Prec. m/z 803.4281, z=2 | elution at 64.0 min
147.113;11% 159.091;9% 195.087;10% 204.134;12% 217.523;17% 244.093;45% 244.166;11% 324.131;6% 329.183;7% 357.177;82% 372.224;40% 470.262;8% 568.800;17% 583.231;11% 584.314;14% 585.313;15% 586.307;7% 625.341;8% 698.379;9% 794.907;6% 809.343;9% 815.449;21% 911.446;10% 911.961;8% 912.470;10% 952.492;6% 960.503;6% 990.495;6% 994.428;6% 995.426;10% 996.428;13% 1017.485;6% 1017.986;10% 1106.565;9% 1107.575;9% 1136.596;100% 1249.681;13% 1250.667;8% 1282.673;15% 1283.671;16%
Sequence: NELLPSHPLELSEK - 0.90
Chemical formula: C71H116N18O24
Theoretical neutral mass: 1604.8410 Da
Precursor mass error: +0.4 ppm
Share of listed intensity explained: 50%
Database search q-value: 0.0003
Protein match: Proteasome maturation protein (POMP, Q3SZV5)
Position in protein: 40-53
Order taken from the database: N1-E2, P5-H7, P8-E13
Fragment matches:
y10 1136.596
b3 357.177
b2 244.093
y7 815.449
y10(2+) 568.800
y11 1249.681
y1 147.113
y11(2+) 625.341
b4 470.262
a3 329.183
precursor-NH3(2+) 794.907

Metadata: Species: Bos taurus. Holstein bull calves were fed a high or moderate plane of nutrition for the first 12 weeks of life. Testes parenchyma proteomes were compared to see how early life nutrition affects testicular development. The proteins underwent trypsin digestion. Measured on Q Exactive (HCD).